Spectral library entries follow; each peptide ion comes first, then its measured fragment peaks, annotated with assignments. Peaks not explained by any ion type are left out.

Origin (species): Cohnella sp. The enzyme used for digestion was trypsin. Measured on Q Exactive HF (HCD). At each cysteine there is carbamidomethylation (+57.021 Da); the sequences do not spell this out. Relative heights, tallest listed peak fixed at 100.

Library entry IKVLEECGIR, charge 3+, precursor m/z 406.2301
    (102.06; 35) <Imm-E>
    (133.04; 33) <Imm-C(cam)>
    (175.12; 57) <y1>
    (242.19; 15) <b2>
    (253.13; 17) <y4++>
    (288.20; 17) <y2>
    (341.26; 16) <b3>
    (345.22; 100) <y3>
    (505.26; 74) <y4>
    (543.29; 15) <y9-H2O++>
    (552.30; 18) <y9++>
    (616.29; 16) <y5-H2O>
    (634.29; 30) <y5>
    (745.34; 11) <y6-H2O>
    (763.34; 14) <y6>
    (876.43; 17) <y7>
Certainty: 99%

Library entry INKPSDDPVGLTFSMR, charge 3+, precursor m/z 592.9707
    (120.08; 9) <Imm-F>
    (175.12; 11) <y1>
    (228.13; 20) <b2>
    (393.19; 13) <y3>
    (415.15; 12) <internal-PSDD>
    (434.21; 11) <b8++>
    (540.26; 28) <y4>
    (641.31; 52) <y5>
    (752.36; 15) <b7-H2O>
    (754.39; 12) <y6>
    (770.37; 19) <b7>
    (793.40; 9) <y7-H2O>
    (811.41; 100) <y7>
    (910.48; 9) <y8>
    (1023.51; 9) <b10>
Certainty: 99%